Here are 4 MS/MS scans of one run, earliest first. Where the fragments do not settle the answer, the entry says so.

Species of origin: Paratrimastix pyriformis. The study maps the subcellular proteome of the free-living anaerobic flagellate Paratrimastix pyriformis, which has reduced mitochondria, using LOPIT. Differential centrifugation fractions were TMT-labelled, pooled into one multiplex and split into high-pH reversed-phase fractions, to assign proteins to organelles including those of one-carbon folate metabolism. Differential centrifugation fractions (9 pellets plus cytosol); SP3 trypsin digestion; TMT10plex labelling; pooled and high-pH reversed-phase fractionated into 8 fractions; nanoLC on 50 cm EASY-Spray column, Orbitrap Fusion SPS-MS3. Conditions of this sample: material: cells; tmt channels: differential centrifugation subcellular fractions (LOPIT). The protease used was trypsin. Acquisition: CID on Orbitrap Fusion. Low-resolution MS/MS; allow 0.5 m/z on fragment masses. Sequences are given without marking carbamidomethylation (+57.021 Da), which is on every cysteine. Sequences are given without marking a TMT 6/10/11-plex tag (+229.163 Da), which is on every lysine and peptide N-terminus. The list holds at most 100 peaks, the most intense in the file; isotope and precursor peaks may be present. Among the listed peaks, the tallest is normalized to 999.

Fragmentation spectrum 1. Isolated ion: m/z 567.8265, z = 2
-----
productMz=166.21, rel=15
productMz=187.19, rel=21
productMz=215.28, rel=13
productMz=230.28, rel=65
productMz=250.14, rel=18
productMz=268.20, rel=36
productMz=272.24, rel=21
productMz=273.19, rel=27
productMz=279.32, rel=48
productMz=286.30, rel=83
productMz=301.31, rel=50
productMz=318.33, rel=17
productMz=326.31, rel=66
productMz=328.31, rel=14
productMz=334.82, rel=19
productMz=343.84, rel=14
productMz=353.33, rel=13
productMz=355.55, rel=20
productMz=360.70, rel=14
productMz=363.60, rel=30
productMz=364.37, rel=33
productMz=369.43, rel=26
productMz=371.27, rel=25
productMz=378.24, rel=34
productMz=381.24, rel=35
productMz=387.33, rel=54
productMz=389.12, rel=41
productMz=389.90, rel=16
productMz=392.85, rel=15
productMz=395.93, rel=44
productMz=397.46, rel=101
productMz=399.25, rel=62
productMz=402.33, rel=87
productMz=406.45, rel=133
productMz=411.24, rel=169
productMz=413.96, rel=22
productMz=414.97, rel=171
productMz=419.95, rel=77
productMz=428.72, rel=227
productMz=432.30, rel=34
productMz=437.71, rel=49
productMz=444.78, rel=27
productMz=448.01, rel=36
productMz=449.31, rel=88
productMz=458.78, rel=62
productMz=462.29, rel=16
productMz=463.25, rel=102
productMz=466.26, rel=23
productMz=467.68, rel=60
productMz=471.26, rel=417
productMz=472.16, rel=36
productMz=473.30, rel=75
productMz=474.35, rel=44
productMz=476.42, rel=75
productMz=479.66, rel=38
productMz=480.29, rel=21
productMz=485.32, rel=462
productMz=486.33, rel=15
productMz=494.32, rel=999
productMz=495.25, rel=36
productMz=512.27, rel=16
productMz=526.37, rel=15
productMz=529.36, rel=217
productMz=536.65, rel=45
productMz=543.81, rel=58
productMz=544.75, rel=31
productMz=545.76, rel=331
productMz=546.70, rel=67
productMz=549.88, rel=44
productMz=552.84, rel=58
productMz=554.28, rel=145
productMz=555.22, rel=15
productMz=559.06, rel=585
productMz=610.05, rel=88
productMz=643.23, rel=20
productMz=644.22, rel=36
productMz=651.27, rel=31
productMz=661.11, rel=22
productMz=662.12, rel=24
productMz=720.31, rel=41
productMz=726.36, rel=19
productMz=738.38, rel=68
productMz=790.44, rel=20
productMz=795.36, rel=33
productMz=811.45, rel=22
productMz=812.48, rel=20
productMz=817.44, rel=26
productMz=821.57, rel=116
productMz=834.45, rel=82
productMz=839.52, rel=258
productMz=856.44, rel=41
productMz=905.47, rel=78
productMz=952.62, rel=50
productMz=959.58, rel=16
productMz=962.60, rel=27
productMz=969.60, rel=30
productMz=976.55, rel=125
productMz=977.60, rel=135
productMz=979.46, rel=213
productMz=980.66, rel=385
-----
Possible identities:
1. ANRPSTLF, 55%
2. something unlisted, 45%
Assignments:
y2: 279.32
y6: 720.31
y7: 834.45
b1: 301.31
b2: 414.97
b6: 856.44
b6 2+: 428.72
b7: 969.60
b7 2+: 485.32
y4-H2O: 449.31
y7-NH3: 817.44
b3-NH3: 554.28
b5-NH3: 738.38
b6-NH3: 839.52
b7-NH3: 952.62
a1: 273.19
a2: 387.33
precursor-H2O 2+: 559.06
b3-NH3 isotope: 555.22

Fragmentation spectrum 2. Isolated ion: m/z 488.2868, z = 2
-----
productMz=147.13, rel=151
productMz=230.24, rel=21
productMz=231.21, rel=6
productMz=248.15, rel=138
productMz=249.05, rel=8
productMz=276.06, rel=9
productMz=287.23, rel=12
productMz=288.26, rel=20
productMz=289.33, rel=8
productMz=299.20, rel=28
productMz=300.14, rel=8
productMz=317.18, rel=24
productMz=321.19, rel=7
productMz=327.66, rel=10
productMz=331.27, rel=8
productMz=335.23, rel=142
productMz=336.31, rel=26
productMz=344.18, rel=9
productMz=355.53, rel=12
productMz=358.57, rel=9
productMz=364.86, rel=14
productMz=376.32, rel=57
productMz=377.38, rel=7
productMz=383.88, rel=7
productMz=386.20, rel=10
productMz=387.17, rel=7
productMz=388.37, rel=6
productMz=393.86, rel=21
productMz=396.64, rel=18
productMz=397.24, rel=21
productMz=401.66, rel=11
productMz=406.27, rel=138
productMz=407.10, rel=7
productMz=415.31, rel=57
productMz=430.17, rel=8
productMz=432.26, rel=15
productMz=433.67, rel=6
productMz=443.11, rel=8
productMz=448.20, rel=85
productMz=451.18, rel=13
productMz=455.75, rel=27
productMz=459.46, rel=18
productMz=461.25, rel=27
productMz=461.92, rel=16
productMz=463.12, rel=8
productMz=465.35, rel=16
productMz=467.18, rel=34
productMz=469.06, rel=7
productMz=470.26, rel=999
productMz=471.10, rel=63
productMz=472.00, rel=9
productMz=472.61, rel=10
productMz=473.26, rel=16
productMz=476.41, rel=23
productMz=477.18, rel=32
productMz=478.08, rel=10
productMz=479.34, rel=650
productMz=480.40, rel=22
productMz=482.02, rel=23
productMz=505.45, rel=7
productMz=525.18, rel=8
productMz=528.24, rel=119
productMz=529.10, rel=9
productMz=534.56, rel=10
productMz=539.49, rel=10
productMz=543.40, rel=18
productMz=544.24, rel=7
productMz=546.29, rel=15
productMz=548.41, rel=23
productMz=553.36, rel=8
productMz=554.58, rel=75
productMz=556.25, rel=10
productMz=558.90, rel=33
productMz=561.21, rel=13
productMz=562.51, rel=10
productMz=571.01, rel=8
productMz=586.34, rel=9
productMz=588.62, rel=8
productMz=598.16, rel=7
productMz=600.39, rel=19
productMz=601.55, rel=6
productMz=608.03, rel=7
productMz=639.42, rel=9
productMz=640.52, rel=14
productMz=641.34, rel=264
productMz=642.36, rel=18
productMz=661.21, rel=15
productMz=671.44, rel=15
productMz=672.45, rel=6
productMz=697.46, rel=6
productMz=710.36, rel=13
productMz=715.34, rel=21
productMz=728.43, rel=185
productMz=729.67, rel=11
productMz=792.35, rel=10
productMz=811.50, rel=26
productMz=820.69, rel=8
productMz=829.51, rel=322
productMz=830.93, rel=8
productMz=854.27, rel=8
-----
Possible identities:
1. NAILSTQ, 80%
2. something unlisted, 20%
Assignments:
y1: 147.13
y2: 248.15
y3: 335.23
y4: 448.20
b2: 415.31
b3: 528.24
b4: 641.34
b5: 728.43
b6: 829.51
y2-H2O: 230.24
y3-H2O: 317.18
b2-H2O: 397.24
b6-H2O: 811.50
precursor-H2O 2+: 479.34
b3 isotope: 529.10
b4 isotope: 642.36

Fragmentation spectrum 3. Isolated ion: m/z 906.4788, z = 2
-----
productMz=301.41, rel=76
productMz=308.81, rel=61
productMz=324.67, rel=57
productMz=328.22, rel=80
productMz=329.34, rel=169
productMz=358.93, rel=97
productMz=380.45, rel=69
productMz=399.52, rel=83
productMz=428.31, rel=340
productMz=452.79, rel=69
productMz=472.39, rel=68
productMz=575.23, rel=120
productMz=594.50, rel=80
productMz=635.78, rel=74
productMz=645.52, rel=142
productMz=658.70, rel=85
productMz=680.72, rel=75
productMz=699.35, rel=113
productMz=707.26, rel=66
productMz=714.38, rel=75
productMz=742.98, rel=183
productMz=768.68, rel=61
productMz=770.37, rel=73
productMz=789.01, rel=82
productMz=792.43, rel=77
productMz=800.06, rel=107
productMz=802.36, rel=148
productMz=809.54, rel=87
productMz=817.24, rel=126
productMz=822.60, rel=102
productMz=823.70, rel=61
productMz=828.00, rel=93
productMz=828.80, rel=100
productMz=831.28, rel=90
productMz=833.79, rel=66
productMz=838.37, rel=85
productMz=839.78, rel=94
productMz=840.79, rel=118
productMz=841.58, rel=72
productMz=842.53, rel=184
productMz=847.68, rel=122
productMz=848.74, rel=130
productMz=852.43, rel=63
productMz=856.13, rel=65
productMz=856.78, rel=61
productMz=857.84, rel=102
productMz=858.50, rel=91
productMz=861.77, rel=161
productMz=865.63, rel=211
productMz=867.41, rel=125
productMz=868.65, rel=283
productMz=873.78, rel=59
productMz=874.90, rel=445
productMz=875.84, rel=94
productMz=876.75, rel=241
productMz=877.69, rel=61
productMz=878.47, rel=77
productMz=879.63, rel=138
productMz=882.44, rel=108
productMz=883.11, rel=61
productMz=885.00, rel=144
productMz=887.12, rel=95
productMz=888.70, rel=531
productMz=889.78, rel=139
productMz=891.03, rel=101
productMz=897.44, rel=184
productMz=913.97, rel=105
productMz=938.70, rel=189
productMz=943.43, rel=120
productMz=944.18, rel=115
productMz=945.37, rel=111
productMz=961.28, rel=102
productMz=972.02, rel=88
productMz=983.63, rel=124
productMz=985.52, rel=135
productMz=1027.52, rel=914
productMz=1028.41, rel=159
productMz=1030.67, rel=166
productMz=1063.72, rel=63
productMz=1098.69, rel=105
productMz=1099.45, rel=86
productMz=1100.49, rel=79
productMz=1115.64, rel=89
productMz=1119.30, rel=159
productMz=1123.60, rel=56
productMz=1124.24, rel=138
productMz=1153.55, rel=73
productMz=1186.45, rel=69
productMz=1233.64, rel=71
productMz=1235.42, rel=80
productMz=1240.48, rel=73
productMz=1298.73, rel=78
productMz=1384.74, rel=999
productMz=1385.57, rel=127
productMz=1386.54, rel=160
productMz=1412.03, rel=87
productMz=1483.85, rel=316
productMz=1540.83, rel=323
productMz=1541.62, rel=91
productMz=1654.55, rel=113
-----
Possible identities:
1. VVPTAGLACPSEEPR, 85%
2. something unlisted, 15%
Calculated mass: 1810.9450 Da | Mass error: -1.1 ppm | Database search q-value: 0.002 | Source protein: FMP27/BLTP2/Hobbit GFWDK motif-containing RBG unit domain-containing protein (PAPYR_8080, A0ABQ8UFG2)
Assignments:
y6: 714.38
y10: 1115.64
y13: 1384.74
y14: 1483.85
b1: 329.34
b2: 428.31
b8: 938.70
b9: 1098.69
b13: 1540.83
a1: 301.41
precursor-H2O 2+: 897.44
y13 isotope: 1385.57

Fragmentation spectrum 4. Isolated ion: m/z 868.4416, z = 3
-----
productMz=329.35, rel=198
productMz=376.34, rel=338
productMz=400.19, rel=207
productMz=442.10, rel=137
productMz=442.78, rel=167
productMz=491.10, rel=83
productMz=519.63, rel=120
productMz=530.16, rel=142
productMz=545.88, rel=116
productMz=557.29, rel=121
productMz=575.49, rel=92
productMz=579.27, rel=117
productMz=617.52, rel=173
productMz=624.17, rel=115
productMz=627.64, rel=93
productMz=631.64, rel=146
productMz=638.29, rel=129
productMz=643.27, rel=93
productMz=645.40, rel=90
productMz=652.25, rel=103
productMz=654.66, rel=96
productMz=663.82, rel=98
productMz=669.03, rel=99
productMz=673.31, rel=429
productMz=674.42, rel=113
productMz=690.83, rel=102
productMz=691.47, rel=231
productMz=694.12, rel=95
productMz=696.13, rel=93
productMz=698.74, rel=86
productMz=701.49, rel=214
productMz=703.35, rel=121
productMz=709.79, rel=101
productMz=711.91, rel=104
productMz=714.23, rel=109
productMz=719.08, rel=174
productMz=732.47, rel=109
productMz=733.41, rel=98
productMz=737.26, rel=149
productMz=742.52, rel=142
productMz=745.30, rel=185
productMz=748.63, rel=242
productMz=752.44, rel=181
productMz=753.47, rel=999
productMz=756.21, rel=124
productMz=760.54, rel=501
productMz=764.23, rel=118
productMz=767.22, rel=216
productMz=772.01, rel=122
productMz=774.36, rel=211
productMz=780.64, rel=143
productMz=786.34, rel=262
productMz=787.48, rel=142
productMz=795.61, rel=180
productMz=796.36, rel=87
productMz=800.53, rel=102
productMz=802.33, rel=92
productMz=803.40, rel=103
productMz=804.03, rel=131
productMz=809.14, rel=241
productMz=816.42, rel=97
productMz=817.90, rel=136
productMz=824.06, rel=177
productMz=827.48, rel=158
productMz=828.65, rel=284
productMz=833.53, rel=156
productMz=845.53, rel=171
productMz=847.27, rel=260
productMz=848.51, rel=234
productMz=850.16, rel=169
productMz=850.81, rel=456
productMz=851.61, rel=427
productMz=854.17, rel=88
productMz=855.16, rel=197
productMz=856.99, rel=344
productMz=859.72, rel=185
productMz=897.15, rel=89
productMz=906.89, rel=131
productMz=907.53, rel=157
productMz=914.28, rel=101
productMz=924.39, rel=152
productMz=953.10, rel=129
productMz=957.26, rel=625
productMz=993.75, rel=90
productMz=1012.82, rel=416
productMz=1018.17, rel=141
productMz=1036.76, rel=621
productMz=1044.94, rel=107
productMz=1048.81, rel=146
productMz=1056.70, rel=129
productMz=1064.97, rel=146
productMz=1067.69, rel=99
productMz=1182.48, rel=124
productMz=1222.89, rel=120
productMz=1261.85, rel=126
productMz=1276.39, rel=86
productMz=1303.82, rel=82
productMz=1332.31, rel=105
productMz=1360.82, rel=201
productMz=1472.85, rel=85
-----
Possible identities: no peptide assigned